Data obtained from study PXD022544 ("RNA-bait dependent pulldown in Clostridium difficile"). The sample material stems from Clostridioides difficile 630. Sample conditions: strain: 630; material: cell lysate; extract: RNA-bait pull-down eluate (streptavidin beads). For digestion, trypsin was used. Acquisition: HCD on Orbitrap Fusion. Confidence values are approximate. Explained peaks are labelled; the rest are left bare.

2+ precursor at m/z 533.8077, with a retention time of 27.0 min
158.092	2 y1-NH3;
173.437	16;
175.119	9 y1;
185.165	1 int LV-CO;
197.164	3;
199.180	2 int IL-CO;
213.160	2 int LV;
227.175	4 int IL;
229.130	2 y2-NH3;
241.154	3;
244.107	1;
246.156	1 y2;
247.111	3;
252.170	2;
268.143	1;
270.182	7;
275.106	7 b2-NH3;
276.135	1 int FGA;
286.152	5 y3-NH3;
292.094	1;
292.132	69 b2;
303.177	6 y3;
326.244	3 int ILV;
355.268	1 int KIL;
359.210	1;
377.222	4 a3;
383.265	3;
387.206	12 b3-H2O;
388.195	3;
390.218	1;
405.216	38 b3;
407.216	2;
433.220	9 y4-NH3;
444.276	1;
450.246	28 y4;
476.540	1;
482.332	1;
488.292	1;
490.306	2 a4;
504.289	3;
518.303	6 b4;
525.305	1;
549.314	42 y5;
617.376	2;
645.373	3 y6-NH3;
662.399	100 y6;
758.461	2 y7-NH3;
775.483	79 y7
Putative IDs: {"M(+31.99)KILVFGAR": "moderate"}
Observed mass: 1065.601 Da